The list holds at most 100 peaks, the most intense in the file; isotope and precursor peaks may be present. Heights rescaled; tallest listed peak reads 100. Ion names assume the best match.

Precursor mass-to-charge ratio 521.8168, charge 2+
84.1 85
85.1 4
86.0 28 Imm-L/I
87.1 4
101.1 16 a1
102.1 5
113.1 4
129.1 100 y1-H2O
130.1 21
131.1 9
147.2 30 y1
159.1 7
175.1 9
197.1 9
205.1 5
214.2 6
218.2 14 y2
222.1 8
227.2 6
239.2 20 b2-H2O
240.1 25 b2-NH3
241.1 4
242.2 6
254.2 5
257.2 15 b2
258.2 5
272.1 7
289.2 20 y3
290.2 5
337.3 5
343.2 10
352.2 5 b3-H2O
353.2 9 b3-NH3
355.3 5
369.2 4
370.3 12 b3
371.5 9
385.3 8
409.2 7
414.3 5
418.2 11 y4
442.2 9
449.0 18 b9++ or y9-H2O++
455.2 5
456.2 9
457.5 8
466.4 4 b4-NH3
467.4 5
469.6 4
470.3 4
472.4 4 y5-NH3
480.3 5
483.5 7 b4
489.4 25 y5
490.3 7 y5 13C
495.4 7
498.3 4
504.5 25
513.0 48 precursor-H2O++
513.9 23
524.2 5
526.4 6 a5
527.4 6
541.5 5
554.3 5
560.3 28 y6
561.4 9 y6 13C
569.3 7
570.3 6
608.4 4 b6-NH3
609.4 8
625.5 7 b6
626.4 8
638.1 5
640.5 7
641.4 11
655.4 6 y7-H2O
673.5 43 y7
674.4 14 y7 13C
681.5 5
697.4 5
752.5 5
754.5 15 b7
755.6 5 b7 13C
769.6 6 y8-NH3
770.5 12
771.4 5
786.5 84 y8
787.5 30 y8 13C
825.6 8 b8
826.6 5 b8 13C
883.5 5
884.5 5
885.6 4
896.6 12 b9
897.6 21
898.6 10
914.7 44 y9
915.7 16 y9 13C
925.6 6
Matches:
1. KQLLAAEAAK (99%)
Chemical formula: C46H83N13O14
Calculated monoisotopic mass: 1041.6182 Da
Mass error: +0.8 ppm
Matched intensity: 59%
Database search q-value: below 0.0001
Order not fixed by the main ion series: none

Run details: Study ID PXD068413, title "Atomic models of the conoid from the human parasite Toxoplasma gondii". In terms of species, the sample is from Toxoplasma gondii. The proteins underwent trypsin digestion. The spectra were recorded on Orbitrap Eclipse. Fragment masses are of low resolution, good to about 0.5 m/z.